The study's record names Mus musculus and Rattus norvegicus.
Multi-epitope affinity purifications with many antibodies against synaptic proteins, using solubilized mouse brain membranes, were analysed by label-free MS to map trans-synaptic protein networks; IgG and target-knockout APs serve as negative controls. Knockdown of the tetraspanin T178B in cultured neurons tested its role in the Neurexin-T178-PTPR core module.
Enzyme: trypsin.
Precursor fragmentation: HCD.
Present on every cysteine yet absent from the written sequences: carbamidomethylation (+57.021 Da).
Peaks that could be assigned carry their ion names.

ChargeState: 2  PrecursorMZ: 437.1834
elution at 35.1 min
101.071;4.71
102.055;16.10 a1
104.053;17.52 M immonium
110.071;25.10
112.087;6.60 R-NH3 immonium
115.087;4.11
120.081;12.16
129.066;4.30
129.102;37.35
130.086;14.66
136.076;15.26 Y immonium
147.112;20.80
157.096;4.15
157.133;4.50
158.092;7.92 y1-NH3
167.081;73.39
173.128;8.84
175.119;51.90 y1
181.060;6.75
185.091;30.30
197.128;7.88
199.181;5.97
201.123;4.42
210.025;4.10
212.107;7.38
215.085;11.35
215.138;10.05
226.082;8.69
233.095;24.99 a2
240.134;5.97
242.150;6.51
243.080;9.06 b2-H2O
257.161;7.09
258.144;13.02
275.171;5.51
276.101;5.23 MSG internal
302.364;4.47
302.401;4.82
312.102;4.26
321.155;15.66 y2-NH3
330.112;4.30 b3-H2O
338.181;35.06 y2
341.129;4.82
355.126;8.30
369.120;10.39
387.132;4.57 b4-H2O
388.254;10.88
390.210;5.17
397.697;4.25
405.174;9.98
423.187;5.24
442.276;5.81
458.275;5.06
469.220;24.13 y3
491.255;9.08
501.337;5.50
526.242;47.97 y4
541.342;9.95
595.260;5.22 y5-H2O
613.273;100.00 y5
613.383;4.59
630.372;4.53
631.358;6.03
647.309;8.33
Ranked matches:
* EMSGMYR, probability 0.99
Cleavages seen: 5 of 6 | Measured neutral mass: 872.352 Da | Residues whose order the peaks leave open: E1-M2